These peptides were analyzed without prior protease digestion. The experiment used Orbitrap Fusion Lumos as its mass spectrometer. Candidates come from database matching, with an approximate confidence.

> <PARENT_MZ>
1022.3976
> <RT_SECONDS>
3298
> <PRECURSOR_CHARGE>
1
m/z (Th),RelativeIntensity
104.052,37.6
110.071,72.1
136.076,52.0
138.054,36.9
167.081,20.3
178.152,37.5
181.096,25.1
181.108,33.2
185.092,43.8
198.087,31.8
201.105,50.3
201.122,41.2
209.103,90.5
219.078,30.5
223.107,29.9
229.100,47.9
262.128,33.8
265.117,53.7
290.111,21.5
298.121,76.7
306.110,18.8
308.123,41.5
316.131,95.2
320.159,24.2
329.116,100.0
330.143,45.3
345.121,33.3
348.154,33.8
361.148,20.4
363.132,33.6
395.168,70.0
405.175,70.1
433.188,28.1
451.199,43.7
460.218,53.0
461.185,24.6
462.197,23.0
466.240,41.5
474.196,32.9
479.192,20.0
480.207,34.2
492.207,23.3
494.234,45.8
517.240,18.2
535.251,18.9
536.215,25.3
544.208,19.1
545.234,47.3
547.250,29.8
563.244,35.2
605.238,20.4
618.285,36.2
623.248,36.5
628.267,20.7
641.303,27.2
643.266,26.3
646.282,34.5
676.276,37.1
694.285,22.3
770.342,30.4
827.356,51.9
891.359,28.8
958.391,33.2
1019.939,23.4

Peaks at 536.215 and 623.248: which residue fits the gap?
Subtraction gives 87.033, which matches the residue mass of serine (S) (87.032).

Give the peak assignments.
y2 +M(ox)Y 329.116; y5 +GSA 544.208; y8 +PSY 891.359; b2 +MP 229.100; b3 +S 316.131; b4 +Y 479.192; b5 +G 536.215; b6 +S 623.248; b7 +A 694.285; y2-CH4SO 265.117; y5-CH4SO 480.207; y6-CH4SO 643.266; y8-CH4SO 827.356; b4-H2O 461.185; b6-H2O 605.238; b7-H2O 676.276; a2 201.105; a4 451.199; precursor-CH4SO 958.391; internal SYG-H2O 290.111; internal SAM(ox) 306.110; internal SYG 308.123; internal PSY-H2O 330.143; internal PSY 348.154; internal GSAM(ox) 363.132; internal PSYG 405.175; internal PSYGS 492.207; internal PSYGSA 563.244; immonium M 104.052; immonium Y 136.076

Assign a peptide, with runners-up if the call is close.
  MPSYGSAM(ox)Y, almost certain

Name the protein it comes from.
Transcription factor HIVEP3 (HIVEP3, Q5T1R4, Homo sapiens), residues 1327 to 1335.